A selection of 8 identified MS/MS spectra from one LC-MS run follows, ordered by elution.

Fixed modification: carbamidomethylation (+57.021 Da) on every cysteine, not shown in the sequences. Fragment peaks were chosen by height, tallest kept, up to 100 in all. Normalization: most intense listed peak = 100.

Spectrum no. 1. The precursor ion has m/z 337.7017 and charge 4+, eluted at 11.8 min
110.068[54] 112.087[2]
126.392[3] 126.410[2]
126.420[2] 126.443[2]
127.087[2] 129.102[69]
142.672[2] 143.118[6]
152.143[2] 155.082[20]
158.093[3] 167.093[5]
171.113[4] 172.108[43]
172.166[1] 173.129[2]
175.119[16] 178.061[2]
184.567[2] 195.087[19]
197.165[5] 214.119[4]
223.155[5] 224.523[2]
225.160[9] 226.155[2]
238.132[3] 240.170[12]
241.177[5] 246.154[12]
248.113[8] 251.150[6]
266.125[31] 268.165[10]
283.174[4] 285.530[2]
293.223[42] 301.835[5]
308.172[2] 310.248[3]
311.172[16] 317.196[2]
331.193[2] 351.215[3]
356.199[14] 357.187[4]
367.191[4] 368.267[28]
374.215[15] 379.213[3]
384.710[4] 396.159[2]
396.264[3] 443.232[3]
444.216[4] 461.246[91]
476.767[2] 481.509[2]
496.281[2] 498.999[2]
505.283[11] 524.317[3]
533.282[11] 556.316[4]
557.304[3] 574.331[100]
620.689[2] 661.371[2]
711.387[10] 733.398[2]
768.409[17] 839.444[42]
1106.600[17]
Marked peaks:
112.087  imm R-NH3
127.087  PG-CO internal
143.118  GI-CO internal
155.082  PG internal
158.093  y1-NH3
167.093  GH-CO internal
171.113  GI internal
175.119  y1
195.087  GH internal
223.155  HL-CO internal
225.160  b2-NH3
226.155  KP internal
246.154  y2
251.150  HL internal
266.125  AGH internal
268.165  PGI internal
283.174  KPG internal
308.172  GHL internal
356.199  y6++
357.187  y3-NH3
368.267  a4
374.215  y3
384.710  y7++
396.264  b4
443.232  y4-H2O
444.216  y4-NH3
461.246  y4
476.767  y9++
496.281  y10-H2O++
505.283  y10++
533.282  PGIAGH internal
556.316  y5-H2O
557.304  y5-NH3
574.331  y5
711.387  y6
768.409  y7
839.444  y8
1106.600  y11
Suggested sequence: IKPGIAGHLSQAR
Est. probability: 0.99
Monoisotopic mass: 1346.7783 Da | Protein match: MAM3 protein (SMACR_03450, A0A8S8ZVM4) | Neutral mass: 1346.778 Da | Stretches of unproven order: I1-K2

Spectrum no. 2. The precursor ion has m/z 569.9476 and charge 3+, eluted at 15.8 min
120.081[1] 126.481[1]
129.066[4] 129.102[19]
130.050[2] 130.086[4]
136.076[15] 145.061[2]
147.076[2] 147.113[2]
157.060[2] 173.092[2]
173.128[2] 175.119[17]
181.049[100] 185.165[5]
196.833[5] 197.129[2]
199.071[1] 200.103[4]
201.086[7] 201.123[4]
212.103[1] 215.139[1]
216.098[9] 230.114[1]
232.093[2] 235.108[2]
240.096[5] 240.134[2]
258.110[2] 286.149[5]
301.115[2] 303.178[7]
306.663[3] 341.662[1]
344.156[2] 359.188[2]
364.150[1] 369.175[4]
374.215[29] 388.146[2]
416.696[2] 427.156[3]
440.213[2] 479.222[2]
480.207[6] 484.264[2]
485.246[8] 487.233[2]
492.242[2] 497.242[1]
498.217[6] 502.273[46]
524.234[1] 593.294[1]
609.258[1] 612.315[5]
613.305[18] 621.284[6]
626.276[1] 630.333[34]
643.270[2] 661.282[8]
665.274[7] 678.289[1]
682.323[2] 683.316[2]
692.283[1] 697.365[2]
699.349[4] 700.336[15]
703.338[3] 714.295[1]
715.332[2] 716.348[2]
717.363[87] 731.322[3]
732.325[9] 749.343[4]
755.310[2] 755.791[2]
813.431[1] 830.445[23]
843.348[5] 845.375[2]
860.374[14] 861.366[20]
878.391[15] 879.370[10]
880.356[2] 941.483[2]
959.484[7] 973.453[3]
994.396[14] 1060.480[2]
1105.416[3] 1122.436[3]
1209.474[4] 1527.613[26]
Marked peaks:
136.076  imm Y
173.092  AE-CO internal
173.128  LS-CO internal
175.119  y1
200.103  QA internal
201.086  AE internal
201.123  LS internal
216.098  SQ internal
230.114  a2
235.108  YA internal
240.096  b2-H2O
258.110  b2
286.149  y2-NH3
303.178  y2
344.156  SQQ internal
359.188  y6++
364.150  EYA internal
369.175  b3-NH3
374.215  y3
484.264  y4-H2O
485.246  y4-NH3
487.233  b8-H2O++
492.242  KEYA internal
497.242  b4-H2O
498.217  b4-NH3
502.273  y4
613.305  y5-NH3
630.333  y5
661.282  b5-NH3
699.349  y6-H2O
700.336  y6-NH3
703.338  b12++
717.363  y6
732.325  b6-NH3
749.343  b6
813.431  y7-NH3
830.445  y7
860.374  b7-H2O
861.366  b7-NH3
878.391  b7
941.483  y8-H2O
959.484  y8
973.453  b8-H2O
Suggested sequence: QEKEYAELSQQAQR
Est. probability: 0.99
Monoisotopic mass: 1706.8224 Da | Protein match: Mitochondrial import receptor subunit TOM20 (SMACR_04758, A0A8S9A7P4) | Neutral mass: 1706.821 Da | Stretches of unproven order: Q1-E2, K3-A6

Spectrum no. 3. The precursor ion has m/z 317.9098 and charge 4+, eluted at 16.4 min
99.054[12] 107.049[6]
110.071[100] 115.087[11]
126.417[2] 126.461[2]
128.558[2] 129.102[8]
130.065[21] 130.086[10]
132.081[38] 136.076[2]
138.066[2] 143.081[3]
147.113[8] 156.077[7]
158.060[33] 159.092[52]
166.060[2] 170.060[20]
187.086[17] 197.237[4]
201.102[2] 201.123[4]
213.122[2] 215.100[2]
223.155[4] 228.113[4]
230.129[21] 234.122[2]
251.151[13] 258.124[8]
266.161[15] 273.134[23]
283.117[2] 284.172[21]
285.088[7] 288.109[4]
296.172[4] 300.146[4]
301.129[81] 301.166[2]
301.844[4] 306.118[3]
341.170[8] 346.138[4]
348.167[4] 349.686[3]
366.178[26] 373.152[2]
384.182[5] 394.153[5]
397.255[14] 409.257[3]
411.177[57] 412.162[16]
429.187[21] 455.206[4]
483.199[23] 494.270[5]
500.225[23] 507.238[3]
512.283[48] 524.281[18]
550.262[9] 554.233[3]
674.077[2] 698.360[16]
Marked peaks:
110.071  imm H
115.087  AA-CO internal
129.102  y1-H2O
130.086  y1-NH3
136.076  imm Y
143.081  AA internal
147.113  y1
159.092  imm W
215.100  b3++
223.155  LH-CO internal
230.129  AW-CO internal
251.151  LH internal
258.124  AW internal
266.161  y2-H2O
273.134  a2
283.117  b2-H2O
284.172  y2
301.129  b2
341.170  y5-NH3++
349.686  y5++
366.178  DLH internal
373.152  AWD internal
397.255  y3
411.177  b3-H2O
412.162  b3-NH3
429.187  b3
483.199  b4-NH3
494.270  y4-H2O
500.225  b4
512.283  y4
554.233  b5-NH3
698.360  y5
Suggested sequence: HYQAAWDLHK
Est. probability: 0.99
Monoisotopic mass: 1267.6098 Da | Protein match: STI1 domain-containing protein (SMACR_01394, A0A8S8ZUE7) | Neutral mass: 1267.610 Da | Stretches of unproven order: H1-Y2

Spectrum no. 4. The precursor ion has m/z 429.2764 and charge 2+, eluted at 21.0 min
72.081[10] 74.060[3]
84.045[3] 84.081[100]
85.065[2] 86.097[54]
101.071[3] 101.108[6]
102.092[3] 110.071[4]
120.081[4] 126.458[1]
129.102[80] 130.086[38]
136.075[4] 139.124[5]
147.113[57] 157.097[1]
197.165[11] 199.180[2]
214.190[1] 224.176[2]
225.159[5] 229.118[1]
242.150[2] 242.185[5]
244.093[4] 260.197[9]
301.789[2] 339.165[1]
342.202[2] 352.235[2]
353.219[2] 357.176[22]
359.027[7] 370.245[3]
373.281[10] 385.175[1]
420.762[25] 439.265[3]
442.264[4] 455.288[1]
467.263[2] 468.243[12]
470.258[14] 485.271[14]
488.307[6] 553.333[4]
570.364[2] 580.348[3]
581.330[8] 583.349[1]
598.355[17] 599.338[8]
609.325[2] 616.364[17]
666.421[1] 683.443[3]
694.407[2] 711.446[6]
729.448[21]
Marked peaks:
84.045  imm Q-NH3
84.081  imm K-NH3
86.097  imm L/I
101.071  imm Q
101.108  a1
129.102  y1-H2O
130.086  y1-NH3
147.113  y1
214.190  a2
224.176  b2-H2O
225.159  b2-NH3
229.118  DL internal
242.150  LQ internal
242.185  b2
244.093  QD internal
260.197  y2
342.202  DLI internal
352.235  b3-H2O
353.219  b3-NH3
357.176  LQD internal
370.245  b3
373.281  y3
420.762  p-NH3++
467.263  b4-H2O
468.243  b4-NH3
470.258  LQDL internal
485.271  b4
488.307  y4
570.364  a5
580.348  b5-H2O
581.330  b5-NH3
598.355  b5
599.338  y5-NH3
616.364  y5
683.443  a6
694.407  b6-NH3
711.446  b6
729.448  y6
Suggested sequence: KLQDLIK
Est. probability: 0.95
Monoisotopic mass: 856.5382 Da | Neutral mass: 856.538 Da | Stretches of unproven order: none

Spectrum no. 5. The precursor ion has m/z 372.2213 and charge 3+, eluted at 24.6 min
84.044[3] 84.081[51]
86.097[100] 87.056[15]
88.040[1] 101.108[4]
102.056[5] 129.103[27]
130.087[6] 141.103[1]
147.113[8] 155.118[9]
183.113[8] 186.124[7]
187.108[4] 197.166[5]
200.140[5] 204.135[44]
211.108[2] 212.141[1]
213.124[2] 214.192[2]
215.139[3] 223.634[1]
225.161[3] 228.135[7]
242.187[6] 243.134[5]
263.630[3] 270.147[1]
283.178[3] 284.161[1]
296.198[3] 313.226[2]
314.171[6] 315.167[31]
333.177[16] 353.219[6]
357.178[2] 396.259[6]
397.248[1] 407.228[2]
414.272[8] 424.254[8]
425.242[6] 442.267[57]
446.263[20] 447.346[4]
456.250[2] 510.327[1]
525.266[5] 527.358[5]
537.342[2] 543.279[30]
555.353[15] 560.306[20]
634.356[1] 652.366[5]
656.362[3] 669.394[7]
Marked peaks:
84.044  imm E-H2O
84.081  imm K-NH3
86.097  imm L/I
87.056  imm N
101.108  a1
102.056  imm E
129.103  y1-H2O
130.087  y1-NH3
147.113  y1
186.124  y2-H2O
187.108  y2-NH3
200.140  LN-CO internal
204.135  y2
213.124  b4-NH3++
214.192  a2
215.139  LE-CO internal
223.634  y4++
225.161  b2-NH3
228.135  LN internal
242.187  b2
243.134  LE internal
314.171  LEA internal
315.167  y3-H2O
333.177  y3
353.219  b3-H2O
357.178  NLE internal
414.272  a4
424.254  b4-H2O
425.242  b4-NH3
442.267  b4
446.263  y4
527.358  a5
537.342  b5-H2O
543.279  y5-NH3
555.353  b5
560.306  y5
652.366  b6-NH3
656.362  y6-NH3
669.394  b6
Suggested sequence: KLEALNLEGK
Est. probability: 0.99
Monoisotopic mass: 1113.6394 Da | Protein match: Translation initiation factor IF2/IF5 domain-containing protein (SMACR_07512, A0A8S8ZUL0) | Neutral mass: 1113.642 Da | Stretches of unproven order: K1-L2, E3-A4

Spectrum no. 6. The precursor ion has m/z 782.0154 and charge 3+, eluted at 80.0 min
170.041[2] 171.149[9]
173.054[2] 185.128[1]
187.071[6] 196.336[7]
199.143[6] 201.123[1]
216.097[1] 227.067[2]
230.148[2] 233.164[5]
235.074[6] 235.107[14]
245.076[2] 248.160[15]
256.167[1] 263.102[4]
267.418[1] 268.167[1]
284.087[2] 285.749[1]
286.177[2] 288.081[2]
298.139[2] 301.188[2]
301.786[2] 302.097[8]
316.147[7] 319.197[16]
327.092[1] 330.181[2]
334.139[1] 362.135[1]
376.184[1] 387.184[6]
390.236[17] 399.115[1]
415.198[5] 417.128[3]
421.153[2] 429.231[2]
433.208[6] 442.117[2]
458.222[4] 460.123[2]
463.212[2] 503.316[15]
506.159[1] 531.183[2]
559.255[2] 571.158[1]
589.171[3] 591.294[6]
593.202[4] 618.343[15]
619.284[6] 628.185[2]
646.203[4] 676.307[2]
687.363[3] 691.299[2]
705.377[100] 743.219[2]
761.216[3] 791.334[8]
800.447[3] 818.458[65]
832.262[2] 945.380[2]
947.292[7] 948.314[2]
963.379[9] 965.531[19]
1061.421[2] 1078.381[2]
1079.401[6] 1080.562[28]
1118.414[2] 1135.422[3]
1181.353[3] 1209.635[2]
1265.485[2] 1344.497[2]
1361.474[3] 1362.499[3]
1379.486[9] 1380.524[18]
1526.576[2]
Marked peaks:
171.149  a2
173.054  GD internal
185.128  IA internal
187.071  GE internal
199.143  b2
201.123  LS internal
227.067  ED-H2O internal
230.148  y2-H2O
235.074  SM(+15.99) internal
235.107  DF-CO internal
245.076  ED internal
248.160  y2
256.167  IAA internal
263.102  DF internal
268.167  b3-H2O
284.087  DGE-H2O internal
286.177  b3
288.081  DGD internal
298.139  LSD-H2O internal
301.188  y3-H2O
302.097  DGE internal
316.147  LSD internal
319.197  y3
334.139  VSM(+15.99) internal
376.184  DFL internal
387.184  SDIA internal
390.236  y4
415.198  b4-H2O
421.153  SM(+15.99)W internal
429.231  LSDI internal
433.208  b4
503.316  y5
591.294  a5
618.343  y6
619.284  b5
676.307  b6
687.363  y7-H2O
705.377  y7
791.334  b7
800.447  y8-H2O
818.458  y8
945.380  b9-H2O
963.379  b9
965.531  y9
1080.562  y10
1135.422  b11
1361.474  b13-H2O
1379.486  b13
1526.576  b14
Suggested sequence: VVSM(+15.99)WGDGDDGEDFLSDIAATK
Est. probability: 0.99
Monoisotopic mass: 2343.0213 Da | Protein match: Protein transport protein SEC31 (SMACR_06728, A0A8S8ZL78) | Neutral mass: 2343.024 Da | Stretches of unproven order: G8-D9, D10-G11, T21-K22

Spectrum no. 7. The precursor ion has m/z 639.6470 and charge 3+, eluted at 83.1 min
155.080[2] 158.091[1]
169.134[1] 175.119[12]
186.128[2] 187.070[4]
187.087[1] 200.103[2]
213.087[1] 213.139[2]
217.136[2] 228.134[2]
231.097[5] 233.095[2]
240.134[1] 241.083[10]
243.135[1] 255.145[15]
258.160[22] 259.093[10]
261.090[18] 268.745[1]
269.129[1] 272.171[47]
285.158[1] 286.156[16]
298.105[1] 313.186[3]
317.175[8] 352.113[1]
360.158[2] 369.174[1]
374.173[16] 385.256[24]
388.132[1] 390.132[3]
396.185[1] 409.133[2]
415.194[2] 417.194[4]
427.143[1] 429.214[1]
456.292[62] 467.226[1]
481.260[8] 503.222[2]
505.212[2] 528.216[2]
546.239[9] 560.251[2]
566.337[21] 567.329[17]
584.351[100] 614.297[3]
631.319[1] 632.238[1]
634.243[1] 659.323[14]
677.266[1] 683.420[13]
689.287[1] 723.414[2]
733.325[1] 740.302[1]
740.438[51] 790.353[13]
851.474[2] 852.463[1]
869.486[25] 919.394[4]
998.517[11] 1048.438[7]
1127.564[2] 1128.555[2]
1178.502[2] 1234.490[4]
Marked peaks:
158.091  y1-NH3
175.119  y1
187.070  EG internal
200.103  QA internal
228.134  VQ internal
231.097  EE-CO internal
233.095  ME-CO internal
241.083  EE-H2O internal
243.135  EL internal
255.145  y2-NH3
258.160  a2
259.093  EE internal
261.090  ME internal
272.171  y2
285.158  GVQ internal
286.156  b2
313.186  QAL internal
360.158  VME internal
374.173  MEL internal
385.256  y3
388.132  EEE internal
390.132  MEE internal
417.194  b3
456.292  y4
505.212  MELM internal
546.239  b4
567.329  y5-NH3
584.351  y5
659.323  b5
683.420  y6
723.414  y7-NH3
740.438  y7
790.353  b6
851.474  y8-H2O
852.463  y8-NH3
869.486  y8
919.394  b7
998.517  y9
1048.438  b8
1127.564  y10
1234.490  b10
Suggested sequence: WVMELMEEEGVQALPR
Est. probability: 0.99
Monoisotopic mass: 1915.9172 Da | Protein match: NAD(P)-binding domain-containing protein (SMACR_05872, A0A8S8ZKC5) | Neutral mass: 1915.919 Da | Stretches of unproven order: W1-V2

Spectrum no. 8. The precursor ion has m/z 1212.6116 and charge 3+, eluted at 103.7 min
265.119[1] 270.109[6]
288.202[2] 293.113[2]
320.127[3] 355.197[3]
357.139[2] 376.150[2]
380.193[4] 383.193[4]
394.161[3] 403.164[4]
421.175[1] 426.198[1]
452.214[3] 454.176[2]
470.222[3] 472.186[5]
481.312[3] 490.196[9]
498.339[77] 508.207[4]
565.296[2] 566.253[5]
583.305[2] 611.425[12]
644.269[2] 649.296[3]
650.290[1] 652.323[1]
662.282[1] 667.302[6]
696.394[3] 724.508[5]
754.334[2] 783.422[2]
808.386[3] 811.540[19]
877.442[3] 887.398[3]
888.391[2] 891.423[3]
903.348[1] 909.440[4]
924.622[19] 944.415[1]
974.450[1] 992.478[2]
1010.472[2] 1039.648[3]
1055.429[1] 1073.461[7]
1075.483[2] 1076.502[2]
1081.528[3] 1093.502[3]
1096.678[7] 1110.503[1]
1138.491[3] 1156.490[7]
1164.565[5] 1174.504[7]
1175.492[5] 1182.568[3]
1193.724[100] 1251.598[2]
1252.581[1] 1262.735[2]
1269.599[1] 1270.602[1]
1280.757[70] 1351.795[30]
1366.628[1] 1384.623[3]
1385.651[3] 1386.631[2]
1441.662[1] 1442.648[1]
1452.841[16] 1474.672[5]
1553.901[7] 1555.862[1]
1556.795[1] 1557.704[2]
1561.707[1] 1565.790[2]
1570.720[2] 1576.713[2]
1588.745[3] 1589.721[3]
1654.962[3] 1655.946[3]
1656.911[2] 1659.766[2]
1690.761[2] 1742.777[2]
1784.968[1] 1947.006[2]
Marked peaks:
265.119  TY internal
270.109  PGD internal
288.202  y2
293.113  YE internal
320.127  b3
357.139  SPGD internal
376.150  TYE-H2O internal
380.193  PGPQ internal
383.193  PGDI internal
394.161  TYE internal
403.164  b4-H2O
421.175  b4
470.222  PGDIS internal
481.312  y4-NH3
490.196  b5-H2O
498.339  y4
508.207  b5
566.253  PGPQGE internal
583.305  PGDISL internal
611.425  y5
644.269  b7-H2O
662.282  b7
724.508  y6
811.540  y7
887.398  b9
924.622  y8
944.415  b10
1039.648  y9
1073.461  b11
1096.678  y10
1110.503  b12-CH4SO
1156.490  b12-H2O
1174.504  b12
1193.724  y11
1262.735  y12-H2O
1280.757  y12
1351.795  y13
1366.628  b14-H2O
1441.662  b15
1452.841  y14
1553.901  y15
1570.720  b16-H2O
1588.745  b16
Suggested sequence: AM(+15.99)TTSPGPQGETPLGFTYETTTASPGDISLIPILR
Est. probability: 0.99
Monoisotopic mass: 3634.8076 Da | Protein match: uracil phosphoribosyltransferase (SMACR_00078, A0A8S8ZHV5) | Neutral mass: 3634.813 Da | Stretches of unproven order: A1-T3, P6-G7, P8-Q9, P13-G15, T17-T20, P32-I33, L34-R35

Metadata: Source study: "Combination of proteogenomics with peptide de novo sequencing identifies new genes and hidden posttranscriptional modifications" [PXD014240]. The sample was prepared from Sordaria macrospora. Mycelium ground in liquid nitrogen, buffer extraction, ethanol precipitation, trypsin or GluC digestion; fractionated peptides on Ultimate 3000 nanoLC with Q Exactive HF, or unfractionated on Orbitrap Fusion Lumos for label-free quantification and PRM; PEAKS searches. Recorded for this sample: strain: R19027 (wild type); genotype: wild type; genome: PRJNA391581; material: mycelium; time: 7 days; medium: BMM liquid medium; method: trypsin digestion, pH 8. Protein digestion was performed with trypsin.